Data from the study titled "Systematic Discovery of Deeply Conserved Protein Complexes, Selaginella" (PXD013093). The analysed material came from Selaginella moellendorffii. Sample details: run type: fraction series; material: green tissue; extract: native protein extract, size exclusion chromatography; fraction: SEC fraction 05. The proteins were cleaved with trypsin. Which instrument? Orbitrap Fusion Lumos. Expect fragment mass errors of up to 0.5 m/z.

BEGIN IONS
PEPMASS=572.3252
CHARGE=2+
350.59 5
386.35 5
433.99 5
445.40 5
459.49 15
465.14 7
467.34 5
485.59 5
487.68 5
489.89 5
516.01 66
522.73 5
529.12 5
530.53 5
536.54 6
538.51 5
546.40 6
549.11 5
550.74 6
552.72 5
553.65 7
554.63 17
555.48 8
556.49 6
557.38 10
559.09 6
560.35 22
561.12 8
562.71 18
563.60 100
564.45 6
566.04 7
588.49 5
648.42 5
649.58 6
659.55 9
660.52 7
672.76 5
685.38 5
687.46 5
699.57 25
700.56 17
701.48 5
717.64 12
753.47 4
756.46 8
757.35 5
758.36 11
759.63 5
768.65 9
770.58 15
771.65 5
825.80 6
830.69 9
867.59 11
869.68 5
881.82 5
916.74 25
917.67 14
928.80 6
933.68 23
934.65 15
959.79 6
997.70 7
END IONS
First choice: LPYAPLNVEK
Confidence in the match: fairly high, 95%
Also possible: none close
Formula: C54H86N12O15 | Share of listed intensity explained: 38% | Bond coverage: 5 of 9 | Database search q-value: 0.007 | Neutral mass: 1142.636 Da | Residues the ladder does not order: P5-E9
Assigned peaks: b4 (445.40); y9 2+ (516.01); precursor-H2O 2+ (563.60); y6 (699.57); y7 (770.58); y7 M+1 (771.65); y8 (933.68); y8 M+1 (934.65); b9 (997.70)